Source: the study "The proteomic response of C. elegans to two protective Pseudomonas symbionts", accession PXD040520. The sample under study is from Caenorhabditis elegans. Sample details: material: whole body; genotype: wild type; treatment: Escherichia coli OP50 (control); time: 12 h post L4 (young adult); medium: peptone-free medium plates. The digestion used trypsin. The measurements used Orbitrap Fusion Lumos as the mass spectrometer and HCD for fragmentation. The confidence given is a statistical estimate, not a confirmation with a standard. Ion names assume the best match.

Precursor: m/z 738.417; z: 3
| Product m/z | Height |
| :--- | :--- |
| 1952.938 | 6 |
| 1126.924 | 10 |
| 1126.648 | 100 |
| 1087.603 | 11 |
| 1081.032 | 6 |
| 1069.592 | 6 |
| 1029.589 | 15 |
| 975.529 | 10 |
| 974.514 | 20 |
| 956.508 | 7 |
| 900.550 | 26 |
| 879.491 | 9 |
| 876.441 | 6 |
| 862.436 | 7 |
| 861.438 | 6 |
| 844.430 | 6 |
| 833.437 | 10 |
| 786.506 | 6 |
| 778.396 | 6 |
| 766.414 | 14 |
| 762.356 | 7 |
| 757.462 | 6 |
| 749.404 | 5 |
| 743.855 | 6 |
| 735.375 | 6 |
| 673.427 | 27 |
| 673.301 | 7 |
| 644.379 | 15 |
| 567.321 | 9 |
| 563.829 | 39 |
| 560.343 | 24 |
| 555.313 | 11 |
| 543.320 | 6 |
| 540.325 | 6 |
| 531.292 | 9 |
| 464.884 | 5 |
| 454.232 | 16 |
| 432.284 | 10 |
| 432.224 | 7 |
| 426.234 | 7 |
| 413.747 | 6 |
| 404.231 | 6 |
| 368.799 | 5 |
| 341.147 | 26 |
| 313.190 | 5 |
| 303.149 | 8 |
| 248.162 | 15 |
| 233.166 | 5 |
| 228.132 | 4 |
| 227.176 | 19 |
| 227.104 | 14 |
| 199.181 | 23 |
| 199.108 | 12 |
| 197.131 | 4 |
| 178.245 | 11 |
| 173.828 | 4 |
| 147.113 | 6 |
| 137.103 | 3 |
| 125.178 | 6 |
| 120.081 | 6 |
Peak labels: y(1) 147.113 | y(2) 248.162 | y(4) 432.284 | y(5) 560.343 | y(6) 673.427 | y(7) 786.506 | y(8) 900.550 | y(9) 1029.589 | y(10) 1126.648 | y(10)^2+ 563.829 | b(2) 227.176 | b(7) 644.379 | b(8) 757.462 | b(10) 974.514 | b(11) 1087.603 | y(5)-17 543.320 | y(10)-17^2+ 555.313 | b(10)-18 956.508 | b(11)-18 1069.592 | a(2) 199.181 | PE-28 internal 199.108 | PE internal 227.104 | IQA internal 313.190 | PEN internal 341.147 | IPEN internal 454.232 | immonium F 120.081
Best match: LLVGGFGLC[+57.0215]GIPENLIQAITK - 99%
PTMs: carbamidomethylation on C9 | Theoretical neutral mass: 2212.2290 Da | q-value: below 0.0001 | Taxon: Caenorhabditis elegans